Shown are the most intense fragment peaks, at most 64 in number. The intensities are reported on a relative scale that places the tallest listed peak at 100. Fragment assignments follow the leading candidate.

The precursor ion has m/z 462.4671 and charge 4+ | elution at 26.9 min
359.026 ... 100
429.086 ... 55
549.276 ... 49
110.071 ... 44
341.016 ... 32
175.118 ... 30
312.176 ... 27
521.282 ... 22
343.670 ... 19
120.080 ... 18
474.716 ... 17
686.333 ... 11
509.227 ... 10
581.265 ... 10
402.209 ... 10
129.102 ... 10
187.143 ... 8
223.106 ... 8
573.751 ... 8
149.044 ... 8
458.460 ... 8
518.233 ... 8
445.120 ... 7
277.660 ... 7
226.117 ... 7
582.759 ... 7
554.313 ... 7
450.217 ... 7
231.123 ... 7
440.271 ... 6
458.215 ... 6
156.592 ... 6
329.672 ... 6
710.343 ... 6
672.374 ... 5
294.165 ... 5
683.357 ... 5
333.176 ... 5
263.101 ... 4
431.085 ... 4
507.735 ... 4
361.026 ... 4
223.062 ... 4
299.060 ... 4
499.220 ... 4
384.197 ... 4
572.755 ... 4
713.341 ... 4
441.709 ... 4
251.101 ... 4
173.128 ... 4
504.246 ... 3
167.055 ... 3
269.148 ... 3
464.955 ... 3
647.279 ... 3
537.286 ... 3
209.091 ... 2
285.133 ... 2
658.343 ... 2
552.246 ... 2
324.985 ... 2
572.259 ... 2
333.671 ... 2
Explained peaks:
175.118  y1 +R
312.176  y2 +H
156.592  y2++
440.271  y3 +K
554.313  y4 +N
277.660  y4++
683.357  y5 +E
450.217  y7++ +SE
507.735  y8++ +D
581.265  y9++ +F
402.209  b4
549.276  b5 +F
686.333  b6 +H
343.670  b6++
474.716  b8++ +FD
518.233  b9++ +S
582.759  b10++ +E
647.279  b11++ +E
294.165  y2-H2O
537.286  y4-NH3
269.148  y4-NH3++
333.176  y5-H2O++
333.671  y5-NH3++
441.709  y7-NH3++
499.220  y8-NH3++
572.259  y9-H2O++
572.755  y9-NH3++
384.197  b4-H2O
509.227  b9-H2O++
573.751  b10-H2O++
521.282  a5
658.343  a6
458.215  p-NH3++++
263.101  internal FD
285.133  internal FH
110.071  immonium H
120.080  immonium F
Call: RASSFHFDSEENKHR (confidence 99%)
Modified residues: none; Molecular formula: C78H115N27O26; Monoisotopic mass: 1845.8507 Da; Bond coverage: 11 of 14

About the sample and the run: Sample from Homo sapiens. Fragmentation | HCD.